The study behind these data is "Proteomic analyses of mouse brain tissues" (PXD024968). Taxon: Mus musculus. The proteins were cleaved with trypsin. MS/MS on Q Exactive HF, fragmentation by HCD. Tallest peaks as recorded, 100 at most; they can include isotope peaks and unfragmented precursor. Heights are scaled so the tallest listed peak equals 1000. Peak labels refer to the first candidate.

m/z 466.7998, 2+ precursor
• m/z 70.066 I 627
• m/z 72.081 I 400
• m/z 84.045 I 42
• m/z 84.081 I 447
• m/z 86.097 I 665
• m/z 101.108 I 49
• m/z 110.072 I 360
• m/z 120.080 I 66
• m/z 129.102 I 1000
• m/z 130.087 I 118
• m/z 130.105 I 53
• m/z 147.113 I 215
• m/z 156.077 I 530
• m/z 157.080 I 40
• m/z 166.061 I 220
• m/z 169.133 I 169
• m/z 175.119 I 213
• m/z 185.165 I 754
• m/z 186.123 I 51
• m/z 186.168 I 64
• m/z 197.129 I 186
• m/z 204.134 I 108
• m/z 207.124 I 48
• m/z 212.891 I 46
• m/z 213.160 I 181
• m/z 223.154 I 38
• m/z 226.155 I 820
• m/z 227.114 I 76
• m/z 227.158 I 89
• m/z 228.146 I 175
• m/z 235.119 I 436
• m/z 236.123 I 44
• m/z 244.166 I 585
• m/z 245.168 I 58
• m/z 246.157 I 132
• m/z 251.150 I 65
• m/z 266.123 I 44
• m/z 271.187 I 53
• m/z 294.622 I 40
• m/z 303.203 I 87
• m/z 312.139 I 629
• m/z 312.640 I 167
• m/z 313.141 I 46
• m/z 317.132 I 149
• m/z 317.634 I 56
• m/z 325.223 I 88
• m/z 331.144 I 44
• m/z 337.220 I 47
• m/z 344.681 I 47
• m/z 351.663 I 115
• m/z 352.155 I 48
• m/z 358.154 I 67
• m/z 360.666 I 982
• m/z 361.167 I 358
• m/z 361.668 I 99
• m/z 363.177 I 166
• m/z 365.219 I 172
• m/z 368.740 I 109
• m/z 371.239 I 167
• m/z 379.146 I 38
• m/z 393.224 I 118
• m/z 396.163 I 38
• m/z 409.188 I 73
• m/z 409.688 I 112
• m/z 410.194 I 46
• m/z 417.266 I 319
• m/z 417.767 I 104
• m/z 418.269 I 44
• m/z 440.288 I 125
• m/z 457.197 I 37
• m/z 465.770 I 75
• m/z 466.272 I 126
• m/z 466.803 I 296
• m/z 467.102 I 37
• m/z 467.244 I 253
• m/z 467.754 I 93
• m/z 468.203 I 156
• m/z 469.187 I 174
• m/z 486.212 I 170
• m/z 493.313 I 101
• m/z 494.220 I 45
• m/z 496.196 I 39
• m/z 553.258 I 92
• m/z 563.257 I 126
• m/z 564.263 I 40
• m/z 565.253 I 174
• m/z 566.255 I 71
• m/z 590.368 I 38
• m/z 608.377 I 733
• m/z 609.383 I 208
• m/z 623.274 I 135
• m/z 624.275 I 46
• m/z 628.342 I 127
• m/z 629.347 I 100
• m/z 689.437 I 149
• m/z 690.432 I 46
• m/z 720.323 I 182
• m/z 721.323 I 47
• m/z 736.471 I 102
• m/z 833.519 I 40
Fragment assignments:
70.066,imm(P)
72.081,imm(V)
84.081,imm(K-NH3)
101.108,imm(K)
129.102,y1-H2O
130.087,y1-NH3
130.105,y1-H2O isotope
147.113,y1
169.133,a2
197.129,b2
226.155,y2-H2O
227.158,y2-H2O isotope
244.166,y2
245.168,y2 isotope
325.223,b3
365.219,internal PAPV
368.740,y7 2+
417.266,y8 2+
417.767,y8 2+ isotope
418.269,y8 2+ 2nd isotope
440.288,y4
466.803,precursor 2+
493.313,b5
590.368,b6
608.377,y6
609.383,y6 isotope
689.437,b7
736.471,y7
833.519,y8
Best match: VPKPAPVPK
Assignment confidence: almost certain
Modifications: none
Formula: C45H77N11O10
Monoisotopic mass: 931.5855 Da
Mass error: -0.5 ppm
Bond coverage: 7 of 8
Taxon: Mus musculus
Probably co-isolated: LVPHQMAH (2+), giving y1 156.077, b2 213.160, y2 227.114, y3 358.154, y4 486.212, y5 623.274, y6 720.323